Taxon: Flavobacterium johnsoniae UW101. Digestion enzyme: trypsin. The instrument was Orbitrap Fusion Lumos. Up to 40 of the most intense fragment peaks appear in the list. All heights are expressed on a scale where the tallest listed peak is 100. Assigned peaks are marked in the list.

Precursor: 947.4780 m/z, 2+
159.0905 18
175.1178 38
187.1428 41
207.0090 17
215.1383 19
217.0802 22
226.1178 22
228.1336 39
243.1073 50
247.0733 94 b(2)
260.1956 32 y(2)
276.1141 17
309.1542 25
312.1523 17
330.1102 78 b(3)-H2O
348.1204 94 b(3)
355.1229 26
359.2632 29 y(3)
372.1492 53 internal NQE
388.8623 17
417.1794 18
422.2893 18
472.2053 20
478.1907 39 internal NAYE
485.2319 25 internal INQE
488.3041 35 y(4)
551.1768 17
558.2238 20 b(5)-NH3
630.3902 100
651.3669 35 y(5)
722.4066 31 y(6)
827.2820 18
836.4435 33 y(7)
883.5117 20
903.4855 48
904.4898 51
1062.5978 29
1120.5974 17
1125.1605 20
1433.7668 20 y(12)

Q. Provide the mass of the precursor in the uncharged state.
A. (m/z − 1.00728) × 2 = 1892.941 Da.

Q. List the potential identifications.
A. MDTINQEIINAYEVIK
Confidence: almost certain

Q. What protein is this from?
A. L-threonylcarbamoyladenylate synthase (Fjoh_2512, A5FGX4), residues 1 to 16.

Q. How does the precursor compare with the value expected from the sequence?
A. With a calculated m/z of 947.4850, the error comes to -7.3 ppm.

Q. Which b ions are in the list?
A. b2 and b3.